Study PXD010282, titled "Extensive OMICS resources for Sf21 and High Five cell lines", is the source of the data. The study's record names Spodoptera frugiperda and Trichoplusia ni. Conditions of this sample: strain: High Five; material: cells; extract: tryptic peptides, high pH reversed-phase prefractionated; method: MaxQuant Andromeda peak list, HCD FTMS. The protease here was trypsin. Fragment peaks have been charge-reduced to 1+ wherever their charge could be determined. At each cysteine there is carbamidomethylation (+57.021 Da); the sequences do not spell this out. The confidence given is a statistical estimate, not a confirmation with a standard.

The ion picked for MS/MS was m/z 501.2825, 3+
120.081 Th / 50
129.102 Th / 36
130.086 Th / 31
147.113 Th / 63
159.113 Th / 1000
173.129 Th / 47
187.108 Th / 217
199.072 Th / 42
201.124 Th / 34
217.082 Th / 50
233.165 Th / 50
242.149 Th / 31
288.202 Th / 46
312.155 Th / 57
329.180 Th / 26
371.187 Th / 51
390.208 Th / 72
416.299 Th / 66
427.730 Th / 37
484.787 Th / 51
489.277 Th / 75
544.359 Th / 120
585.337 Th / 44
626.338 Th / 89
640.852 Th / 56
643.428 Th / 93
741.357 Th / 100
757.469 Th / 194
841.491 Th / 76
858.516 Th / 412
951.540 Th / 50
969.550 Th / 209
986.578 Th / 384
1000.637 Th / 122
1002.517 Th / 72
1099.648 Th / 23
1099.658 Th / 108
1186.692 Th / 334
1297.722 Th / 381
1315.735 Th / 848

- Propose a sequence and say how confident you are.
  SVESLQTNVQRLK
Estimated confidence: confident

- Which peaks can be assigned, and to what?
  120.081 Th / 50 unknown
129.102 Th / 36 y1-H2O
130.086 Th / 31 y1-NH3
147.113 Th / 63 y1
159.113 Th / 1000 a2
173.129 Th / 47 int. SL-CO
187.108 Th / 217 b2
199.072 Th / 42 int. ES-H2O
201.124 Th / 34 int. SL
217.082 Th / 50 int. ES
233.165 Th / 50 unknown
242.149 Th / 31 int. LQ
288.202 Th / 46 unknown
312.155 Th / 57 unknown
329.180 Th / 26 int. SLQ
371.187 Th / 51 unknown
390.208 Th / 72 unknown
416.299 Th / 66 y3
427.730 Th / 37 unknown
484.787 Th / 51 y8-H2O²⁺
489.277 Th / 75 unknown
544.359 Th / 120 y4
585.337 Th / 44 y10-NH3²⁺
626.338 Th / 89 unknown
640.852 Th / 56 unknown
643.428 Th / 93 y5
741.357 Th / 100 unknown
757.469 Th / 194 y6
841.491 Th / 76 y7-NH3
858.516 Th / 412 y7
951.540 Th / 50 unknown
969.550 Th / 209 y8-NH3
986.578 Th / 384 y8
1000.637 Th / 122 unknown
1002.517 Th / 72 unknown
1099.648 Th / 23 unknown
1099.658 Th / 108 y9
1186.692 Th / 334 y10
1297.722 Th / 381 y11-H2O
1315.735 Th / 848 y11

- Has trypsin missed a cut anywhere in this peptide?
  1, namely after R11.

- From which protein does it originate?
  60S ribosomal protein L13 (LOC113497028, A0A7E5VV98, Trichoplusia ni), residues 105 to 117.